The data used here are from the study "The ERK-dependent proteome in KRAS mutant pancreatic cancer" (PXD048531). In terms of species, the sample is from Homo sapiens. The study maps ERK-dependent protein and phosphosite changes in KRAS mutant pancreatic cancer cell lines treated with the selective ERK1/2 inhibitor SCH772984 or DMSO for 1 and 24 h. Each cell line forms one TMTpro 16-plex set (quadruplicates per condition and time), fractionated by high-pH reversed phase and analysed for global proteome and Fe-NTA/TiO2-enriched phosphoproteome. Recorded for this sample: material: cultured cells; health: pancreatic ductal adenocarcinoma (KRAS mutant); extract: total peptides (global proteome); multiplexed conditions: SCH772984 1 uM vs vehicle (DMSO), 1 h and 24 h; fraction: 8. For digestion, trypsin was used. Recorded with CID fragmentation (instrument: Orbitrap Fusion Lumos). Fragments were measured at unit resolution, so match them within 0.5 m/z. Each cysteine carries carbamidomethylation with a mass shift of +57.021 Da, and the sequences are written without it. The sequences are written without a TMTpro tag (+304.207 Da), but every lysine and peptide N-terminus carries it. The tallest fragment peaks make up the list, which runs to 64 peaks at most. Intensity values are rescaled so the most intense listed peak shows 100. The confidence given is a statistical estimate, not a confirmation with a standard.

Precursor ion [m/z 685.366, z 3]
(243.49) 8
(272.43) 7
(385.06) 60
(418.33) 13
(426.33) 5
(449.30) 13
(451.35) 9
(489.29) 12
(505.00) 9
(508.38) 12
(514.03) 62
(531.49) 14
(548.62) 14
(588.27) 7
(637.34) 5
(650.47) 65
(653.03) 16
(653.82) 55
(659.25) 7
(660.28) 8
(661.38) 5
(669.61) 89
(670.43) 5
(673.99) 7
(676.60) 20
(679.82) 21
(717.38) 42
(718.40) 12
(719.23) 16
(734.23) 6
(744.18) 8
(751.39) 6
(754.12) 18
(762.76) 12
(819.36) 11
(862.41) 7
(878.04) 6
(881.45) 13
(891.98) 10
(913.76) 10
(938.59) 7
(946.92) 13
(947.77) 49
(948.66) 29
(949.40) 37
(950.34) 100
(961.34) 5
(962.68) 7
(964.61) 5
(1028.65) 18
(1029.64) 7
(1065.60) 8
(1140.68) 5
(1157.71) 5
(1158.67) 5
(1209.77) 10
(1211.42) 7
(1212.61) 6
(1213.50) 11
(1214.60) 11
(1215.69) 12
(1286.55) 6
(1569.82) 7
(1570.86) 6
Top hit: LLGEPVDEEGPEGRPR
Est. probability: 0.99
Mods: only the fixed ones
Molecular formula: C82[13C]7H145N23[15N]2O30
Bonds covered: 10 of 15
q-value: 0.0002
From protein: EP300-interacting inhibitor of differentiation 2 (EID2, Q8N6I1)
Residues: 111-126
Neutral mass: 2053.076 Da
Order not shown by the fragments: P5-V6, G10-E12, G13-R14, P15-R16
Matched peaks:
243.49: y4++
272.43: y2
385.06: y7++
418.33: b1
449.30: y8++
505.00: y9-H2O++
514.03: y9++
531.49: b2
588.27: b3
660.28: y12-H2O++
669.61: y12++
679.82: precursor-H2O+++
717.38: b4
718.40: b4 13C
734.23: y13++
751.39: y7-NH3
762.76: y14++
819.36: y15++
891.98: b14++
913.76: b6
1028.65: b7
1029.64: b7 13C
1157.71: b8
1158.67: b8 13C
1286.55: b9
1569.82: b12
1570.86: b12 13C